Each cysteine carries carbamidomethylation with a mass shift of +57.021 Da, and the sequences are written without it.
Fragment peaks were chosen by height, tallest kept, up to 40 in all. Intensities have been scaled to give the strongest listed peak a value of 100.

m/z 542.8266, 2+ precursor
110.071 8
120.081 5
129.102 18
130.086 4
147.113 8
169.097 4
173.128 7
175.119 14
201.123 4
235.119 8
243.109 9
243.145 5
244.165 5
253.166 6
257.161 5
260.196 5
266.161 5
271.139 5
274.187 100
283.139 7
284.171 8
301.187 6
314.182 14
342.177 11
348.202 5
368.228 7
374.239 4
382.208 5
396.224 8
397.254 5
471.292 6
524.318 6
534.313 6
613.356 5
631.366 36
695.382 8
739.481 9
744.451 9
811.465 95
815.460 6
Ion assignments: 175.119 [y1], 274.187 [y2], 815.460 [y7], 811.465 [b7], 257.161 [y2-NH3], 253.166 [b2-NH3], 382.208 [b3-NH3], 534.313 [prec-NH3++]
Best match: LREIIADVR
Est. probability: 0.90
PTMs: none
Calculated mass: 1083.6400 Da
Share of listed intensity explained: 49%
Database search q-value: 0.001
Protein: Kinase D-interacting substrate of 220 kDa (KIDINS220, Q9ULH0)
Residues: 1058-1066
Species: Homo sapiens
Observed mass: 1083.639 Da
Order not shown by the fragments: L1-R2, E3-D7

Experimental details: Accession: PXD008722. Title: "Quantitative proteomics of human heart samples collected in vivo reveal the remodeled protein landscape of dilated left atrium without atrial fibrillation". Organism: Homo sapiens. Sample conditions: material: right atrium biopsy; clinical group: mitral valve regurgitation; fraction: 1. Digestion: trypsin. Spectra from Q Exactive, fragmentation method HCD.